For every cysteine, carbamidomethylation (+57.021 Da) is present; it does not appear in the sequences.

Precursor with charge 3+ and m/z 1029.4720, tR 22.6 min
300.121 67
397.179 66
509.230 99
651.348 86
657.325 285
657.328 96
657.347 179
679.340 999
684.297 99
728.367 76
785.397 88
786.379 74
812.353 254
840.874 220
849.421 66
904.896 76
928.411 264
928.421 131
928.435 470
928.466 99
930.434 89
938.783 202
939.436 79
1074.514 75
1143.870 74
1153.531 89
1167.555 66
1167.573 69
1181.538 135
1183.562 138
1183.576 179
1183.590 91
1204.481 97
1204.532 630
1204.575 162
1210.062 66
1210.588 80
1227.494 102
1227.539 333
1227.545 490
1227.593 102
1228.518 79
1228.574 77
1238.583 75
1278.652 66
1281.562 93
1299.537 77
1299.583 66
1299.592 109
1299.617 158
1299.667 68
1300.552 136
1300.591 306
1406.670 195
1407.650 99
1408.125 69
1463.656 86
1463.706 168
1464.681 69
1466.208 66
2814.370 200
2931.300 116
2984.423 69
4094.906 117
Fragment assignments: 300.121 (internal P(+15.99)GE), 651.348 (a8), 679.340 (b8), 812.353 (y17^2), 840.874 (y18^2), 849.421 (b10), 904.896 (y19^2), 928.435 (y10), 928.466 (b11-H2O), 1074.514 (b12), 1204.532 (y25^2), 1227.545 (y13), 1406.670 (b15), 1463.706 (b16)
Proposed sequence: GLP(+15.99)GPP(+15.99)GAP(+15.99)GPQGFQGPP(+15.99)GEP(+15.99)GEPGGSGPM(+15.99)GPR [15%]; else GLP(+15.99)GP(+15.99)PGAP(+15.99)GPQGFQGPP(+15.99)GEP(+15.99)GEP(+15.99)GGSGPMGPR [15%]; else something unlisted [70%]
Same sequence; the site is what is uncertain.
Measured neutral mass: 3085.394 Da

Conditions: This one is from Mus musculus. PFA-fixed, EDTA-decalcified cryosections, laser microdissection; SDS extraction, in-gel trypsin digestion; nanoLC C18 40-min gradient on TripleTOF 5600+, data-dependent acquisition, triplicate injections; Mascot search, spectral counting. Sample conditions: strain: C57BL/6J; material: periodontal ligament, distal side (tension); treatment: none (contralateral control molar); time: 14 days. Enzyme used for proteolysis: trypsin. The mass spectrometer was TripleTOF 5600.